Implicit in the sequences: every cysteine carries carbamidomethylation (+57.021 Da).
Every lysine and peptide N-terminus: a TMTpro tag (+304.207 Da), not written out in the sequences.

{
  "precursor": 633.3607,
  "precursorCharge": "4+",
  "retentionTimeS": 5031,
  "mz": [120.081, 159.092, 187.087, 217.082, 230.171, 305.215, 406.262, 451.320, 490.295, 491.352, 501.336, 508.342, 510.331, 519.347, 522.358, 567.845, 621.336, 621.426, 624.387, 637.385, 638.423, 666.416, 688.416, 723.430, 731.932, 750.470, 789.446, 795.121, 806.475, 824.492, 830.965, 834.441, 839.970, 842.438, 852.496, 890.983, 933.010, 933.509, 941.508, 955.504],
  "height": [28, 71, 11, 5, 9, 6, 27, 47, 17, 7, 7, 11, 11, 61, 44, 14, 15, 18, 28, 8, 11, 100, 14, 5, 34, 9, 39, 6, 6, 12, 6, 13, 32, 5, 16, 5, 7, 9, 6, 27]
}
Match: TIFWTDSQLDRIEVAK
Match confidence: confident
Could also be: none close
Mods: only the fixed ones
Molecular formula: C103[13C]14H186N24[15N]4O33
Theoretical neutral mass: 2529.4088 Da
Precursor mass error: +1.9 ppm
Backbone bonds with an ion: 15 of 15
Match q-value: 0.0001
Protein match: Nidogen-1 (Nid1, P10493)
Protein's organism: Mus musculus
Order not fixed by the main ion series: none
Fragment assignments:
666.416	b3
159.092	imm W
519.347	b2
451.320	y1
522.358	y2
789.446	y11²⁺
731.932	y10²⁺
839.970	y12²⁺
120.081	imm F
624.387	y8²⁺
955.504	b13²⁺
406.262	b1
621.426	y3
852.496	b4
688.416	y9²⁺
567.845	y7²⁺
834.441	b11²⁺
510.331	y6²⁺
638.423	a3
933.509	y13²⁺ 13C
750.470	y4
933.010	y13²⁺
491.352	a2
501.336	b2-H2O
305.215	tag ion
830.965	y12-H2O²⁺
217.082	internal TD
890.983	b12²⁺

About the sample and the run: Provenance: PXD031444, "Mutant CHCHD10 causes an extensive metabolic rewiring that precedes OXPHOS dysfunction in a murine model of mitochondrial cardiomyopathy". Taxonomy: Mus musculus. The sample: material: heart. The protein sample was treated with trypsin for digestion. Mass spectrometer Orbitrap Fusion Lumos, fragmentation HCD.